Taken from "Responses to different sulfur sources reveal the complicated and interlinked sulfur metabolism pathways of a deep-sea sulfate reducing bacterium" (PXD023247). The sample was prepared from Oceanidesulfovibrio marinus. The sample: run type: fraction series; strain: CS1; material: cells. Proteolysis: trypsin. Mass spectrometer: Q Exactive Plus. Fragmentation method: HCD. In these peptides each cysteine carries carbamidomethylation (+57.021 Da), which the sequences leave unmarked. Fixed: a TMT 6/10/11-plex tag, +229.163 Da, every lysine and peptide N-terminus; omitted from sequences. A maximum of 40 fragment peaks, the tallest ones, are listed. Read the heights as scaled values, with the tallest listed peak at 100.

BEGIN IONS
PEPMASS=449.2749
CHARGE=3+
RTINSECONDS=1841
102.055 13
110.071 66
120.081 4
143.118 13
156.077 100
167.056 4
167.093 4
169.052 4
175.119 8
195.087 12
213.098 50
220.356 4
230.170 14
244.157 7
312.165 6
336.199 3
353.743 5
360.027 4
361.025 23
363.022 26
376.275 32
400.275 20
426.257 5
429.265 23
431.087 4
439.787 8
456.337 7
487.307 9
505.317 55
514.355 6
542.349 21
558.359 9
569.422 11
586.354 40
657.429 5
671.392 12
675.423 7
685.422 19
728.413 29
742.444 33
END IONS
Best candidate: QALEGLEK
Probability: 99%
Calculated mass: 1344.8019 Da; Explained intensity: 31%; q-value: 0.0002; Measured neutral mass: 1344.803 Da; Order not shown by the fragments: Q1-A2
Matched peaks: 376.28 -> y1, 505.32 -> y2, 675.42 -> y4, 429.27 -> b2, 542.35 -> b3, 671.39 -> b4, 728.41 -> b5, 487.31 -> y2-H2O, 244.16 -> y2-H2O^2+, 514.36 -> a3, 102.06 -> imm E, 230.17 -> tag ion